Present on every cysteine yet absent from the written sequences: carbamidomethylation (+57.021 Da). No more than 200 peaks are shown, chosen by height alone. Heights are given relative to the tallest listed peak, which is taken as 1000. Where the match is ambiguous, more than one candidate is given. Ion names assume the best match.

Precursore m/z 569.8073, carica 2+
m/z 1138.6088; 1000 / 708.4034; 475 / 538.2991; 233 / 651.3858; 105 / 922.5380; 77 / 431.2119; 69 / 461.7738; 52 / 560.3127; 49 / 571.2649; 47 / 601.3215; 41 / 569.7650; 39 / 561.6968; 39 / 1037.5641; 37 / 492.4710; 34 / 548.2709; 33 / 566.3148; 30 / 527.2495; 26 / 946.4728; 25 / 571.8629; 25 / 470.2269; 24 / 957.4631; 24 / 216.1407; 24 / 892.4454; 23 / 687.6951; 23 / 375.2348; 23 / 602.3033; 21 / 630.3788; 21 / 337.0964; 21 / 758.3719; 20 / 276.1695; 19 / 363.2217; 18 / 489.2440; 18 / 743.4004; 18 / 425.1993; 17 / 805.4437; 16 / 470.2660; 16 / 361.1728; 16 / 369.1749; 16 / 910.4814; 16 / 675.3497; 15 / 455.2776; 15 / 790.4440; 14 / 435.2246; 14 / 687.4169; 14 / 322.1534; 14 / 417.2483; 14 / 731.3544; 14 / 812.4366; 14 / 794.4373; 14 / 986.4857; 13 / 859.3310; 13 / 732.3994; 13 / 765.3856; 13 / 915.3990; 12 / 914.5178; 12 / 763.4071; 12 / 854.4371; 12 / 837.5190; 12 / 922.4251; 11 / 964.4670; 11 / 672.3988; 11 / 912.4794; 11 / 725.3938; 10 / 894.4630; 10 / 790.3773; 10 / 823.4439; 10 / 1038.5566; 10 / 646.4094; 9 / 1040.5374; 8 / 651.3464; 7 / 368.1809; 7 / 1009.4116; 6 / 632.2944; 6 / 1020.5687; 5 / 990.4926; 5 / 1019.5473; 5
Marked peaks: 1138.6088: p | 708.4034: y(6) | 538.2991: y(4) | 651.3858: y(5) | 922.5380: y(7) | 431.2119: b(3) | 461.7738: y(7)(2+) | 601.3215: b(5) | 1037.5641: y(8) | 470.2269: b(4)-18 | 375.2348: y(3) | 276.1695: y(2) | 1019.5473: y(8)-18
Call: TDK[hydroxyisobutyryl]GIYVTR
Confidence in the match: fairly confident
Competing matches: none found
Formula: C50H83N13O17; Monoisotopic mass: 1137.6030 Da; Precursor mass error: -2.6 ppm; Backbone bonds with an ion: 7 of 8; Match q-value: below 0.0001; From protein: Tax1-binding protein 3 (Tax1bp3, Q9DBG9); Location: 51-59; Organism: Mus musculus; Observed mass: 1137.600 Da

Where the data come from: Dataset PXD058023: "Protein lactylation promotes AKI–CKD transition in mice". Organism of origin: Mus musculus. Experimental condition: material: kidney. The digestion used trypsin. Analysis was carried out on timsTOF Pro. The peak lists were processed by MaxQuant, which moves fragments of known charge to their 1+ m/z.